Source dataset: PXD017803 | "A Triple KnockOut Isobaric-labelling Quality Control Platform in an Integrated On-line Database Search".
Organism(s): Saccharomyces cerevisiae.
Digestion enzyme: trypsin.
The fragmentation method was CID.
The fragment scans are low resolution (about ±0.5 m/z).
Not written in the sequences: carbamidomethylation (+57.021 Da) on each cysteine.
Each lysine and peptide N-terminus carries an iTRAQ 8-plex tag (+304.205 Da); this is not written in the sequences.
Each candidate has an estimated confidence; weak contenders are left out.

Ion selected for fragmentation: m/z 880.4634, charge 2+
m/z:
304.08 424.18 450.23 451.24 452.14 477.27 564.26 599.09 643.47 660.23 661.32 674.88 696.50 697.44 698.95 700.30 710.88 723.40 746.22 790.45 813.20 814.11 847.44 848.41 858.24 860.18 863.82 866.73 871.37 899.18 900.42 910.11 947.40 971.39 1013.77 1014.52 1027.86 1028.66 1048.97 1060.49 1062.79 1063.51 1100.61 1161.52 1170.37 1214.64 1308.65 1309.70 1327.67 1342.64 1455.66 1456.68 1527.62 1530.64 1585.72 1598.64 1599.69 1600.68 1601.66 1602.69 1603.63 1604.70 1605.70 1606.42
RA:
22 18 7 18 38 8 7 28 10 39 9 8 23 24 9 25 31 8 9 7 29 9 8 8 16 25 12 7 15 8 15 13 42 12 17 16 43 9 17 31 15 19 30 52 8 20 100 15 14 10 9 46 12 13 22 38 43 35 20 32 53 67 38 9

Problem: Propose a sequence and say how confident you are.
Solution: FFTLSAENIEER 99%

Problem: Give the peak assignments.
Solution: 304.08 = y2+; 424.18 = a1+; 452.14 = b1+; 660.23 = y5+; 661.32 = y5+ isotope; 700.30 = b3+; 871.37 = parent-H2O++; 900.42 = b5+; 947.40 = y8+; 971.39 = b6+; 1060.49 = y9+; 1100.61 = b7+; 1161.52 = y10+; 1214.64 = b8+; 1308.65 = y11+; 1309.70 = y11+ isotope; 1327.67 = b9+; 1456.68 = b10+; 1585.72 = b11+

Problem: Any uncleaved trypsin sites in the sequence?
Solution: No site was missed.